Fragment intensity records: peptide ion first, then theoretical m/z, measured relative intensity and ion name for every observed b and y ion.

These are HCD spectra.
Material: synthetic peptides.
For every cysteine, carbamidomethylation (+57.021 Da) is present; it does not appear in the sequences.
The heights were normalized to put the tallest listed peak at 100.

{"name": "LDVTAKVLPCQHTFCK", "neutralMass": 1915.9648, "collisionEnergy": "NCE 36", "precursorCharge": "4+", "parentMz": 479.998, "mass_to_charge": [147.113, 229.118, 307.143, 328.187, 346.663, 454.212, 490.707, 530.602, 539.234, 555.260, 595.776, 645.310, 692.318, 709.358, 727.435, 744.876, 795.400, 820.377, 980.408, 1077.460, 1190.545, 1289.613], "intensity": [28, 31, 43, 2, 4, 20, 8, 4, 100, 35, 26, 4, 32, 11, 20, 4, 4, 11, 20, 73, 21, 3], "ann": ["y1", "b2", "y2", "b3", "y5²⁺", "y3", "y7²⁺", "y13³⁺", "y8²⁺", "y4", "y9²⁺", "y10²⁺", "y5", "y11²⁺", "b7", "y12²⁺", "y13²⁺", "y6", "y7", "y8", "y9", "y10"]}

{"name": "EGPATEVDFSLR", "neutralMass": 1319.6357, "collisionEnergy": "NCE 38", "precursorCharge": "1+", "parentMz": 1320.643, "mass_to_charge": [175.119, 187.071, 284.124, 288.203, 355.161, 375.235, 456.209, 522.303, 585.251, 637.330, 684.320, 736.399, 799.347, 865.441, 966.489, 1134.579, 1191.600], "intensity": [49, 3, 8, 9, 7, 9, 6, 100, 5, 7, 3, 13, 1, 3, 2, 3, 12], "ann": ["y1", "b2", "b3", "y2", "b4", "y3", "b5", "y4", "b6", "y5", "b7", "y6", "b8", "y7", "y8", "y10", "y11"]}

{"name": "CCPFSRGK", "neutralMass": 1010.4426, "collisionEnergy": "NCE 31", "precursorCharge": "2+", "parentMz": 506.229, "mass_to_charge": [147.113, 321.069, 346.198, 426.213, 447.267, 594.336, 691.389, 851.419], "intensity": [1, 23, 10, 7, 4, 6, 100, 2], "ann": ["y1", "b2", "y6²⁺", "y7²⁺", "y4", "y5", "y6", "y7"]}

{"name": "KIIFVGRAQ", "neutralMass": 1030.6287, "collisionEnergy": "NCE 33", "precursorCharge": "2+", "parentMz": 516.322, "mass_to_charge": [147.076, 242.186, 355.270, 431.236, 502.339, 530.305, 601.407, 677.373, 790.457, 903.541], "intensity": [29, 19, 13, 20, 3, 24, 3, 60, 100, 29], "ann": ["y1", "b2", "b3", "y4", "b4", "y5", "b5", "y6", "y7", "y8"]}

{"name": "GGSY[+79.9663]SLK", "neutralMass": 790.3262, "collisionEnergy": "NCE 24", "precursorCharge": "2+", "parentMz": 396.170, "mass_to_charge": [115.050, 147.113, 202.082, 260.197, 339.149, 347.229, 367.660, 445.112, 590.259, 645.228, 677.291, 734.312], "intensity": [35, 54, 9, 12, 69, 27, 100, 1, 56, 1, 98, 8], "ann": ["b2", "y1", "b3", "y2", "y5²⁺", "y3", "y6²⁺", "b4", "y4", "b6", "y5", "y6"]}

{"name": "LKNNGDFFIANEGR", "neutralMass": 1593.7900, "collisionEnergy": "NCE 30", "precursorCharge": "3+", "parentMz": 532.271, "mass_to_charge": [175.119, 232.140, 321.664, 330.177, 356.229, 361.183, 395.198, 468.732, 470.272, 475.226, 477.246, 546.263, 642.321, 659.347, 789.389, 806.416, 936.457], "intensity": [6, 10, 3, 2, 2, 5, 2, 2, 2, 34, 2, 100, 14, 43, 29, 7, 32], "ann": ["y1", "y2", "b6²⁺", "y6²⁺", "b3", "y3", "b7²⁺", "b8²⁺", "b4", "y4", "y8²⁺", "y5", "b6", "y6", "b7", "y7", "b8"]}